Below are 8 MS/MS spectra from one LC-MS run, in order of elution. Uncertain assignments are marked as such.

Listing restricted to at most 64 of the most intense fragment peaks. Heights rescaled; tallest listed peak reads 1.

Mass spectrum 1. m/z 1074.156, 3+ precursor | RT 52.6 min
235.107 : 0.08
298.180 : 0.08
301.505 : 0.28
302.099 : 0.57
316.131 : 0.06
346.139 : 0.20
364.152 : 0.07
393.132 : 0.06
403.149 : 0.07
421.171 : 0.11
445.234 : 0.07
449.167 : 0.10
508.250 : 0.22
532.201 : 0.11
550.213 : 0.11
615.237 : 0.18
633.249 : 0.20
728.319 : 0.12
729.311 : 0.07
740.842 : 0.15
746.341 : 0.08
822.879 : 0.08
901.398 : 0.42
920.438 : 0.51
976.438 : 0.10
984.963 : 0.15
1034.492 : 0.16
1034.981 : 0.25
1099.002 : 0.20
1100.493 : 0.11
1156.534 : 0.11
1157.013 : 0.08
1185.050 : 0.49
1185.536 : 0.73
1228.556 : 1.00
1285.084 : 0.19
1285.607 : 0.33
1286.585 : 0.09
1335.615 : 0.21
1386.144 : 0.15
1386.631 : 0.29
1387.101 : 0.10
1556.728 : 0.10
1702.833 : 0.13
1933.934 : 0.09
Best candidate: DADFTTLSGDEVEPVYGPRPGDTYEGFER with an M+1 precursor [99%]
Interpreted peaks: 302.099 b3, 346.139 int DFT-H2O, 364.152 int DFT, 421.171 a4, 449.167 b4, 508.250 y4, 532.201 b5-H2O, 550.213 b5, 633.249 b6-H2O, 740.842 y13²⁺, 746.341 b7-H2O, 901.398 y7, 920.438 y16²⁺, 976.438 y17-NH3²⁺, 984.963 y17²⁺, 1034.492 y18²⁺, 1099.002 y19²⁺, 1156.534 y20²⁺, 1185.050 y21²⁺, 1228.556 y22²⁺, 1285.084 y23²⁺, 1335.615 y24²⁺, 1386.144 y25²⁺

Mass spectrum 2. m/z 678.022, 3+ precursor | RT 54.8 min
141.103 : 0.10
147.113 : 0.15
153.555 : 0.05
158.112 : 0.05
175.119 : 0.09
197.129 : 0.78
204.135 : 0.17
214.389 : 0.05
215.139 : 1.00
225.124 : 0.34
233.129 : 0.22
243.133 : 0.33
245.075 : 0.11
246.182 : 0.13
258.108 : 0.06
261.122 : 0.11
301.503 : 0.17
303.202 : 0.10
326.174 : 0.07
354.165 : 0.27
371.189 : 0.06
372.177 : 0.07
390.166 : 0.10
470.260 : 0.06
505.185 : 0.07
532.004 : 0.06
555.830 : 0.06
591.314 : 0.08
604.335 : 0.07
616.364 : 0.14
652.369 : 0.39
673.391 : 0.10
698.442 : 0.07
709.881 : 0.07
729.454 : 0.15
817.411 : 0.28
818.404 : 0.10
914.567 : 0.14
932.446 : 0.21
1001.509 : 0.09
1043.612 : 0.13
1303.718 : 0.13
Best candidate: EIELEDPYEK(+57.02)IGAELVK [70%]; else other [30%]
Interpreted peaks: 147.113 y1, 215.139 a2, 225.124 b2-H2O, 233.129 int PY-CO, 243.133 b2, 245.075 int ED, 246.182 y2, 258.108 int GAE, 261.122 int PY, 354.165 b3-H2O, 372.177 b3, 390.166 int PYE, 591.314 int YEK(+57.02)I, 616.364 y6, 652.369 y11²⁺, 709.881 y12²⁺, 729.454 y7, 914.567 y8, 1043.612 y9, 1303.718 y11

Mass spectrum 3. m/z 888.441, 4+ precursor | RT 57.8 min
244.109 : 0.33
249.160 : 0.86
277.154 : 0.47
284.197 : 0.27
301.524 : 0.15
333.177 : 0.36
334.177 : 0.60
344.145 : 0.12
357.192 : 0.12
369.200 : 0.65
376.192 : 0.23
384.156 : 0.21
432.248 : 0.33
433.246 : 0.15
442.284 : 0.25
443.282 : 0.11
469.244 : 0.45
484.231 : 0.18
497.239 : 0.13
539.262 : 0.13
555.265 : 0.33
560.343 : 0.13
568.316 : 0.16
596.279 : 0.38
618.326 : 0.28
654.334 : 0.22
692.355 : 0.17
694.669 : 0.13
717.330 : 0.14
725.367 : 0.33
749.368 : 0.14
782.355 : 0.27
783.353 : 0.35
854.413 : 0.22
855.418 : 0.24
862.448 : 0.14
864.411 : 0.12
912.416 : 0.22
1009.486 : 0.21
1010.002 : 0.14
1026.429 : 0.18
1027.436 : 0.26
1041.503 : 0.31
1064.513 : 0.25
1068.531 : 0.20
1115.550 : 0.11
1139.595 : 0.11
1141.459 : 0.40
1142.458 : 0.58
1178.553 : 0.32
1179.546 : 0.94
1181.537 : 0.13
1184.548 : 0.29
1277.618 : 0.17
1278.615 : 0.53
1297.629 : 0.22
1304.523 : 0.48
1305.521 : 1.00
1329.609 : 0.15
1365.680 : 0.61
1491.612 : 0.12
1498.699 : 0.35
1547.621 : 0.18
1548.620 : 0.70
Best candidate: AYKDTLYVDDLVAPGTVNTM(+15.99)PEATLEAVADHGR with an M+2 precursor [90%]
Interpreted peaks: 284.197 int LVA, 344.145 int DDL, 369.200 y3, 469.244 b8-NH3²⁺, 484.231 y4, 555.265 y5, 654.334 y6, 692.355 b6, 694.669 y20³⁺, 725.367 y7, 854.413 y8, 855.418 b7, 864.411 y16²⁺, 1010.002 b19-H2O²⁺, 1041.503 y20²⁺, 1068.531 y10, 1139.595 y11, 1184.548 b10, 1297.629 b11, 1365.680 y13

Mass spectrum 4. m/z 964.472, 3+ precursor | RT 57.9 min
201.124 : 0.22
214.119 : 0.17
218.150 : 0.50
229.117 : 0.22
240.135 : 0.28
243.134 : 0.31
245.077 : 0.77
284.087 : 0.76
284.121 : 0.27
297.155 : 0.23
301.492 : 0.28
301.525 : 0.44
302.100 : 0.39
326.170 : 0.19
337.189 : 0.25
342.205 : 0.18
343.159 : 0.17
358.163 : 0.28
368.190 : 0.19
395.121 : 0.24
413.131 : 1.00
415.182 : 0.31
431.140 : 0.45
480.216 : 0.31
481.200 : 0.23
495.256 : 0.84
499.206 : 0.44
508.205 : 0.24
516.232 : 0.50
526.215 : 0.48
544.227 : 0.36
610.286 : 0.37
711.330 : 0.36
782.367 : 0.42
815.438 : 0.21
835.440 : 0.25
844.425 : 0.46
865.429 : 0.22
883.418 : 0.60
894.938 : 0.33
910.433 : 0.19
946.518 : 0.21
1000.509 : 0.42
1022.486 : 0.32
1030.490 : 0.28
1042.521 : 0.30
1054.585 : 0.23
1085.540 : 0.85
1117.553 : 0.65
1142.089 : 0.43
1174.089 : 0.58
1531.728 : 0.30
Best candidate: EGDELLSM(+15.99)NVVRPGTFVFTATDGGYAK with an M+1 precursor [99%]
Interpreted peaks: 201.124 y2-NH3, 214.119 int NV, 218.150 y2, 243.134 int EL, 245.077 int DE, 284.087 b3-H2O, 302.100 b3, 358.163 int DEL, 413.131 b4-H2O, 415.182 int GDEL, 431.140 b4, 495.256 y5, 516.232 a5, 526.215 b5-H2O, 544.227 b5, 610.286 y6, 711.330 y7, 782.367 y8, 844.425 y16²⁺, 883.418 y9, 1000.509 y19²⁺, 1030.490 y10, 1117.553 y21²⁺, 1142.089 y22-CH4SO²⁺, 1174.089 y22²⁺, 1531.728 y15

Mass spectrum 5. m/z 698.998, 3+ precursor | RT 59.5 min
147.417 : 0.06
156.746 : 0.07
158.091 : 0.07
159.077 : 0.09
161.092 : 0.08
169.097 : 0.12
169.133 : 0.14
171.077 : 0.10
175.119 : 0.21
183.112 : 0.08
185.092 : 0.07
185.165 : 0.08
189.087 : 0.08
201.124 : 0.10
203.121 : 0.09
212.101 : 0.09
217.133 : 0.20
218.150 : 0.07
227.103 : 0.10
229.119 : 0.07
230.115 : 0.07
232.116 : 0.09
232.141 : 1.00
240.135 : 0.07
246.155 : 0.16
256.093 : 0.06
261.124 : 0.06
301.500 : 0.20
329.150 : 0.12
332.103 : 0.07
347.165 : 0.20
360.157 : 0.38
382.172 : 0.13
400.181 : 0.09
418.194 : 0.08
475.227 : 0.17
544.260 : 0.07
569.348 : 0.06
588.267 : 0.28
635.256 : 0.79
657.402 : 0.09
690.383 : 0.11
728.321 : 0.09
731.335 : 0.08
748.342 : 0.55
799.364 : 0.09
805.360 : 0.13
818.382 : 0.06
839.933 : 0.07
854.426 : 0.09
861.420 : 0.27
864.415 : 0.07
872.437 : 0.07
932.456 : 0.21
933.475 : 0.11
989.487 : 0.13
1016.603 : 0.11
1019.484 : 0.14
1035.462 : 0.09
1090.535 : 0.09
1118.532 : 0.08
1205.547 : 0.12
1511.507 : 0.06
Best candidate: STTGAPFDLDASALLC(+57.02)QN(+0.98)GR [99%]
Interpreted peaks: 158.091 y1-NH3, 159.077 int TG, 161.092 a2, 169.097 int AP, 171.077 b2-H2O, 175.119 y1, 189.087 b2, 201.124 int DL-CO, 212.101 int TGA-H2O, 229.119 int DL, 230.115 int TGA, 232.141 y2, 329.150 b4-H2O, 347.165 y3, 360.157 int PFD, 400.181 b5-H2O, 418.194 b5, 475.227 y4, 588.267 int PFDLD, 635.256 y5, 748.342 y6, 861.420 y7, 932.456 y8, 1019.484 y9, 1090.535 y10, 1205.547 y11

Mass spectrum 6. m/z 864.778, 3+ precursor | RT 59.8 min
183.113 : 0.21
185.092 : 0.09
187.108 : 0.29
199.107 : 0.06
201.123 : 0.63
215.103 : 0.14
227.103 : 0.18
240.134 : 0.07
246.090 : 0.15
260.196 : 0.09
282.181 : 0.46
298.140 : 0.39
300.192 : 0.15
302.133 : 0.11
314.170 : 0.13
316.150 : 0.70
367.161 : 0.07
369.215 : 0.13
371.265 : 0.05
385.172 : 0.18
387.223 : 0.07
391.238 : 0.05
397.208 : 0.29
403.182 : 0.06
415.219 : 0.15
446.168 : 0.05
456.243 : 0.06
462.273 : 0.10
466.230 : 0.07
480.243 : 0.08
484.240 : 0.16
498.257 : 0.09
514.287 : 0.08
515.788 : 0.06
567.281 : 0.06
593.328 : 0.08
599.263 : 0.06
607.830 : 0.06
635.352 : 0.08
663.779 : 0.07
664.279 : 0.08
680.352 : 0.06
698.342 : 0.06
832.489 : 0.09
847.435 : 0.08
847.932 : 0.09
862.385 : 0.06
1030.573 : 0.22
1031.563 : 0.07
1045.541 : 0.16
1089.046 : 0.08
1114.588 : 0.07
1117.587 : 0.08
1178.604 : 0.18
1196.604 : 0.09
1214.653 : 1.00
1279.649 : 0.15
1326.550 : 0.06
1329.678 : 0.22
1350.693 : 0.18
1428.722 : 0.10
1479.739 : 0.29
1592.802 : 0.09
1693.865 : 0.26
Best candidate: TVDVSPEAVTIEATGSSDKLEAMLK with an M+1 precursor [99%]
Interpreted peaks: 183.113 b2-H2O, 185.092 int SP, 187.108 int VS, 199.107 int PE-CO, 201.123 b2, 215.103 int VD, 227.103 int PE, 260.196 y2, 298.140 b3-H2O, 302.133 int DVS, 314.170 int VDV, 316.150 b3, 385.172 int SPEA, 387.223 a4, 391.238 y3, 397.208 b4-H2O, 415.219 b4, 462.273 y4, 484.240 b5-H2O, 498.257 int PEAVT, 832.489 y7, 847.435 y16²⁺, 847.932 y16²⁺ iso1, 1045.541 y20²⁺, 1089.046 y21²⁺, 1178.604 y11, 1279.649 y12, 1350.693 y13, 1479.739 y14, 1592.802 y15, 1693.865 y16

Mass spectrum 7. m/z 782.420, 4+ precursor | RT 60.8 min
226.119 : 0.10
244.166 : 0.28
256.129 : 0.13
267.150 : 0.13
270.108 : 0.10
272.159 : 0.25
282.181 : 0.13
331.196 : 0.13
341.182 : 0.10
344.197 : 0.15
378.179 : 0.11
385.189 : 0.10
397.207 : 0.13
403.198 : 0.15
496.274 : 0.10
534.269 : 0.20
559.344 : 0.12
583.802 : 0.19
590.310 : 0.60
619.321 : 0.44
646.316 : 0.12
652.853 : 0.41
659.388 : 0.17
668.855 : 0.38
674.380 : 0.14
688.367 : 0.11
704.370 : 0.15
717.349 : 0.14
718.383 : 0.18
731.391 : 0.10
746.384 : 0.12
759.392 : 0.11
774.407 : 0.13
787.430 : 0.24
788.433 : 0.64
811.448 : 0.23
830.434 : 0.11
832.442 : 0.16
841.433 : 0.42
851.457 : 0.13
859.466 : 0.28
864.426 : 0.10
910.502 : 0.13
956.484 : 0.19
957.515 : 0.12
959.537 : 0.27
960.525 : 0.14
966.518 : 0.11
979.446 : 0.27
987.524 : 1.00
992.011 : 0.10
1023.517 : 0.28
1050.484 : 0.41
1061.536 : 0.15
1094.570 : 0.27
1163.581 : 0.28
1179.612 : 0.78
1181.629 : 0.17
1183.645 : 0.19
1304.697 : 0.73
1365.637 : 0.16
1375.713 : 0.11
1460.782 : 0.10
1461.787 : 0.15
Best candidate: LREFIEAQPVFFTATAPLAGDGHVNLSPK with an M+1 precursor [99%]
Interpreted peaks: 244.166 y2, 282.181 int APL, 331.196 y3, 341.182 int ATAP, 344.197 int PVF, 534.269 b9-NH3²⁺, 652.853 y13²⁺, 659.388 b5, 688.367 y14²⁺, 774.407 y16²⁺, 788.433 b6, 851.457 y8, 859.466 b7, 987.524 b8, 1023.517 y10, 1061.536 y21-NH3²⁺, 1094.570 y11, 1183.645 b10, 1304.697 y13, 1375.713 y14, 1460.782 b12-NH3, 1461.787 b12-NH3 iso1

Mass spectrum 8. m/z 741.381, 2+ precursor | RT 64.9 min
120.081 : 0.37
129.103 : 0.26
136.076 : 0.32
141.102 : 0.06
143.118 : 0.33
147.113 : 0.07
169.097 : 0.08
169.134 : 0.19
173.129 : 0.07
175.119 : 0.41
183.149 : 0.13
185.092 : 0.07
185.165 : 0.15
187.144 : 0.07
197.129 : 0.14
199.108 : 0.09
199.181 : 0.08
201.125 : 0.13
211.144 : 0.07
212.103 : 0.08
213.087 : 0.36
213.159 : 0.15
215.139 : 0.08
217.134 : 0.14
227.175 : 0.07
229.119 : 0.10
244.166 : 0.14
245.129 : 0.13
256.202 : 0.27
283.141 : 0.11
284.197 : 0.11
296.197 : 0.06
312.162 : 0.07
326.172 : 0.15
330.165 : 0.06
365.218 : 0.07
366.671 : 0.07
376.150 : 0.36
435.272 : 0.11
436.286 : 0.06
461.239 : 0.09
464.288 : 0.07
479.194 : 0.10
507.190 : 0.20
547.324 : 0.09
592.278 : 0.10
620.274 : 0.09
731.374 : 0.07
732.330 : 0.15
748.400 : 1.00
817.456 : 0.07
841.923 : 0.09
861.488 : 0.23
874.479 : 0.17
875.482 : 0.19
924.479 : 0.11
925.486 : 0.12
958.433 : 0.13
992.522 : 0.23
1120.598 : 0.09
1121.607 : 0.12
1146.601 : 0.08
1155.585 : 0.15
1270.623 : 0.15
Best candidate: LPDYMIPSELFR with an M+1 precursor [99%]
Interpreted peaks: 120.081 imm F, 136.076 imm Y, 175.119 y1, 183.149 a2, 211.144 b2, 326.172 b3, 330.165 int SEL, 376.150 int PDY, 435.272 y3, 507.190 int PDYM, 592.278 a5, 620.274 b5, 731.374 y6-NH3, 748.400 y6, 861.488 y7, 992.522 y8, 1155.585 y9, 1270.623 y10

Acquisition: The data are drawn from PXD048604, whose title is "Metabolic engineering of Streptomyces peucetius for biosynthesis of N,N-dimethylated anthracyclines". The sample was obtained from Streptomyces peucetius subsp. caesius. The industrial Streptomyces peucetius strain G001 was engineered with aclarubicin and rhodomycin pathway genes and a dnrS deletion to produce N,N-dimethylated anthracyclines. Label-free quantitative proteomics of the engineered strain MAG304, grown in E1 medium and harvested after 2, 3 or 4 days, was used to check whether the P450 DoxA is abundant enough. Cleaved with trypsin. Fragmentation by HCD; spectra measured on Q Exactive HF.